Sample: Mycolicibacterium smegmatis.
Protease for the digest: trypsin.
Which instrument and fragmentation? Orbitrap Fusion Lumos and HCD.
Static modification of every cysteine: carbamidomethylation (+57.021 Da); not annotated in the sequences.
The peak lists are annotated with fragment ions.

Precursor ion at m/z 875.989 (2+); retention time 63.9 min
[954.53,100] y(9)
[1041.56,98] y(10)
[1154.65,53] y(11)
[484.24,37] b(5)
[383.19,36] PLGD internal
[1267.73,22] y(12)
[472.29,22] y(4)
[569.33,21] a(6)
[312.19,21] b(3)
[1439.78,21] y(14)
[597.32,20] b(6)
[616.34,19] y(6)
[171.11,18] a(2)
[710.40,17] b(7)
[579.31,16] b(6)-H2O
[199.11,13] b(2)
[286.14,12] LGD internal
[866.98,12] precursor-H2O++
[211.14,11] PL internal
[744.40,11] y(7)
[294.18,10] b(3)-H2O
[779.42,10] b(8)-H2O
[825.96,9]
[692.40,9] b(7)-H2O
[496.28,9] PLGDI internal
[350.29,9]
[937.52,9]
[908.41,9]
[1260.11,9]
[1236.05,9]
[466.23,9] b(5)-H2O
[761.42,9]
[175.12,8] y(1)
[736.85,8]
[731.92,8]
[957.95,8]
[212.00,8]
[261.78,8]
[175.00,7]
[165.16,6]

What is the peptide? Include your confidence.
TPLGDILSPLQGSPLSR - high, 99%

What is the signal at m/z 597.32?
The annotation at m/z 597.32 is b(6), which stands for the first 6 residues (TPLGDI), charge 1+.

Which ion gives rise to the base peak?
The peak at m/z 954.53 belongs to y(9), i.e. the last 9 residues (PLQGSPLSR), charge 1+.

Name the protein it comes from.
Alpha/beta hydrolase fold (MSMEG_2777, A0QW20), residues 161 to 177.

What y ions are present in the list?
y1, y4, y6, y7, y9, y10, y11, y12 and y14.